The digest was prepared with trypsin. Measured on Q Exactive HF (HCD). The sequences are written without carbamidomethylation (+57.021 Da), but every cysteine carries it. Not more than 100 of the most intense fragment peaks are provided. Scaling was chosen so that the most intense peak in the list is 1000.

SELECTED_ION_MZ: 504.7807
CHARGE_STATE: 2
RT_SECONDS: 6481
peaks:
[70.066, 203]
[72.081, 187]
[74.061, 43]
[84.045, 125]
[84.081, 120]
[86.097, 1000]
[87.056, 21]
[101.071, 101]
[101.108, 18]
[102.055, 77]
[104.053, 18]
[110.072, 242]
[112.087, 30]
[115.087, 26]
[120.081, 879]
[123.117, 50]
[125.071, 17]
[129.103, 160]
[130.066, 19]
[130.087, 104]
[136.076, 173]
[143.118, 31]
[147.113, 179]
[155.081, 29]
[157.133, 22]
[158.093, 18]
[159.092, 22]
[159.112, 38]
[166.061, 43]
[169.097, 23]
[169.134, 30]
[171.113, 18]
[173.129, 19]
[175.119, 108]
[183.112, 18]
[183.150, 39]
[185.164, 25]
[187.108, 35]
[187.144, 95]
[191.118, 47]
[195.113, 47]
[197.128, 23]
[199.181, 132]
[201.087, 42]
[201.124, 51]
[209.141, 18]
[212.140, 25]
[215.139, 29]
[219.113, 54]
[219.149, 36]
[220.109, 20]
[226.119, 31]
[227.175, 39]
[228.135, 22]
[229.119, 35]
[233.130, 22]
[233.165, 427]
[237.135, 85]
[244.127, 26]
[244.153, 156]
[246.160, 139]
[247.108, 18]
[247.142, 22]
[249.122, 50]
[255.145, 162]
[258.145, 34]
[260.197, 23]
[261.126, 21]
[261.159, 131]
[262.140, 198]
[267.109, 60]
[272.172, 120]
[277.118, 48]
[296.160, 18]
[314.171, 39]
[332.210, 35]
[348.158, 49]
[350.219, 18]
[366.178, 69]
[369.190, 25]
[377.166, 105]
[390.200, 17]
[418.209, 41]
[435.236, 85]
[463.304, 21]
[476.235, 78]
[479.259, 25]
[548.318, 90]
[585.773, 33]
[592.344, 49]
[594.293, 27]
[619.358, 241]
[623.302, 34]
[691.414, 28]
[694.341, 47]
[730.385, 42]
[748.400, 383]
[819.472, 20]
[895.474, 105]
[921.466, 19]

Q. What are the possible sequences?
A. LFEALYPR (confidence 99%)

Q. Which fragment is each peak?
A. 70.07 immonium P, 84.05 immonium E-H2O, 86.10 immonium L/I, 102.06 immonium E, 112.09 immonium R-NH3, 120.08 immonium F, 136.08 immonium Y, 158.09 y1-NH3, 175.12 y1, 201.09 internal EA, 233.17 a2, 249.12 internal FE-CO, 255.15 y2-NH3, 261.16 b2, 272.17 y2, 277.12 internal FE, 296.16 internal EAL-H2O, 314.17 internal EAL, 348.16 internal FEA, 390.20 b3, 418.21 y3-NH3, 435.24 y3, 548.32 y4, 619.36 y5, 730.39 y6-H2O, 748.40 y6, 895.47 y7
Likely co-fragmented peptide: LLVHEVQAFVDDK, 3+, precursor 504.94. Ions: 147.11 y1, 227.18 b2, 262.14 y2, 377.17 y3, 463.30 b4, 476.24 y4, 592.34 b5, 623.30 y5, 691.41 b6, 694.34 y6, 819.47 b7, 921.47 y8